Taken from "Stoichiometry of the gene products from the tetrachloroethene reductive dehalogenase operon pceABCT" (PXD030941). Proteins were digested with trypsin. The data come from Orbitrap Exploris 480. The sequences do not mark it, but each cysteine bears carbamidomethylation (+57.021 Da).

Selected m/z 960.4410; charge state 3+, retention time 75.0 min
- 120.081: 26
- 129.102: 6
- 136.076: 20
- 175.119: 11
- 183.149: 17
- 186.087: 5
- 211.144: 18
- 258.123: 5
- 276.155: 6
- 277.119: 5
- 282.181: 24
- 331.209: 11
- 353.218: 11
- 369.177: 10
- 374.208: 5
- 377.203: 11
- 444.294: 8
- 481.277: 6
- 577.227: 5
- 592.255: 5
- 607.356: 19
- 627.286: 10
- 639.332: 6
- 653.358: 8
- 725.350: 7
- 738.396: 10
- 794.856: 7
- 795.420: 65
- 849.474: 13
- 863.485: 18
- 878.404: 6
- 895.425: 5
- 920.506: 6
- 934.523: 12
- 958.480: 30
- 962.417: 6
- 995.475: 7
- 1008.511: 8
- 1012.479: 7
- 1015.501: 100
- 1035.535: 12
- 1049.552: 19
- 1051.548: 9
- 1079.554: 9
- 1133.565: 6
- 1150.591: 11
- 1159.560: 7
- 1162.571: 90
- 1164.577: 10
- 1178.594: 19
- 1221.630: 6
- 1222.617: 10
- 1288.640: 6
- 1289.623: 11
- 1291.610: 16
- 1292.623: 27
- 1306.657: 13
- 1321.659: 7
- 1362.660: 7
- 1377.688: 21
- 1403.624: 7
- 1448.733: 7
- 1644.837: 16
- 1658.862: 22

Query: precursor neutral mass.
2878.301 Da. Working: subtract the proton mass 1.00728 from the m/z, then multiply by 3.

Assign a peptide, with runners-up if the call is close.
GQGPTWANSLFEDNAEFGYGMYLGVR
Reliability: very high, 99%

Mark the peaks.
ion	m/z
F immonium	120.081
Y immonium	136.076
y1	175.119
b2	186.087
int. WA	258.123
int. FE	277.119
y3	331.209
y4	444.294
y5	607.356
b6	627.286
y6	738.396
y7	795.420
y8	958.480
b10	1012.479
y9	1015.501
b11	1159.560
y10	1162.571
y11	1291.610
y12	1362.660
b13	1403.624

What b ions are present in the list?
b2, b6, b10, b11 and b13.

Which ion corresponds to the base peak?
The annotation at m/z 1015.501 is y9, which stands for the last 9 residues (GYGMYLGVR), charge 1+.